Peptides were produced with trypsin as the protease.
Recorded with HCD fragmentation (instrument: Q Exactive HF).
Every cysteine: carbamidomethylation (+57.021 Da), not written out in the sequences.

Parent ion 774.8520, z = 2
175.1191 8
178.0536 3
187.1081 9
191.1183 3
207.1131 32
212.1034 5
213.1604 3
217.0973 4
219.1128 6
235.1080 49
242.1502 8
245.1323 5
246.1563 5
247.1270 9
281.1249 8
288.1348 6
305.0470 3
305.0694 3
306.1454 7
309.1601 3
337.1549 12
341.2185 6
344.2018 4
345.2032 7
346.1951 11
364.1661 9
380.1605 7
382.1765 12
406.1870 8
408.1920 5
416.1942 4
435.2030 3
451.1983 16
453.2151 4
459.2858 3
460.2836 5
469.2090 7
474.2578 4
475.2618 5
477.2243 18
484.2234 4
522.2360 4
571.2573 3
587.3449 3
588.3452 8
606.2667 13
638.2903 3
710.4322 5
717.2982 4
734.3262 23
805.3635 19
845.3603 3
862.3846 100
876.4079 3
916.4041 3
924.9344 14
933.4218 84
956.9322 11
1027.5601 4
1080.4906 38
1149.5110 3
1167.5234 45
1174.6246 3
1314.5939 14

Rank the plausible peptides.
YAFSFAGAQEACAR (prob. 0.99)

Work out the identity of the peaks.
y8 862.38
y9 933.42
b2 235.11
y11 1167.52
y10 1080.49
a2 207.11
y6 734.33
y7 805.36
y4 477.22
b4-H2O 451.20
y12 1314.59
y5 606.27
b3 382.18
b3-H2O 364.17
y3 406.19
y1 175.12
internal AFS 306.15
b4 469.21
internal AFS-H2O 288.13
internal AF 219.11
y2 246.16
y6-NH3 717.30
b2-H2O 217.10
internal AFSF 453.22
y8-NH3 845.36
y11-H2O 1149.51
internal AF-CO 191.12

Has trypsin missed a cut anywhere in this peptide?
The peptide contains none.